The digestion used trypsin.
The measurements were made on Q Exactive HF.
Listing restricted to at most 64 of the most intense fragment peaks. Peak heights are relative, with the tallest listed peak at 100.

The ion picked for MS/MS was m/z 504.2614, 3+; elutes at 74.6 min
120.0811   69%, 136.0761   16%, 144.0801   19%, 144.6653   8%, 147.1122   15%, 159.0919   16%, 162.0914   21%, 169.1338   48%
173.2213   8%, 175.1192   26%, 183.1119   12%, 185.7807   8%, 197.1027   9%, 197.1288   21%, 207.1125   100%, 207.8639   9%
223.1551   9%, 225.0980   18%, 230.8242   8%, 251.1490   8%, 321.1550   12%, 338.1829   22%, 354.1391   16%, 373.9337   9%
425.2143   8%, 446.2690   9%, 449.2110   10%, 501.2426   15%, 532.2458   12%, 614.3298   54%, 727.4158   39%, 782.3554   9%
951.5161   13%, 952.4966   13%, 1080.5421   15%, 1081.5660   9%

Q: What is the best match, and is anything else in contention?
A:
  SFPVESHIIYYR - 0.99

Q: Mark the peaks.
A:
175.1192 → y1
338.1829 → y2
501.2426 → y3
614.3298 → y4
727.4158 → y5
1080.5421 → y8
321.1550 → y2-NH3
207.1125 → a2
169.1338 → int PV-CO
197.1027 → int SH-CO
197.1288 → int PV
223.1551 → int HI-CO
225.0980 → int SH
251.1490 → int HI
354.1391 → int ESH
120.0811 → immonium F
136.0761 → immonium Y

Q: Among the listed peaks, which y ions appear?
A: y1, y2, y3, y4, y5 and y8.

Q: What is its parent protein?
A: Toxin (PMIP32, B1VJ73, Proteus mirabilis), residues 64 to 75.

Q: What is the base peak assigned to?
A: The signal at m/z 207.1125 is annotated a2: the first 2 residues (SF), charge 1+, minus CO.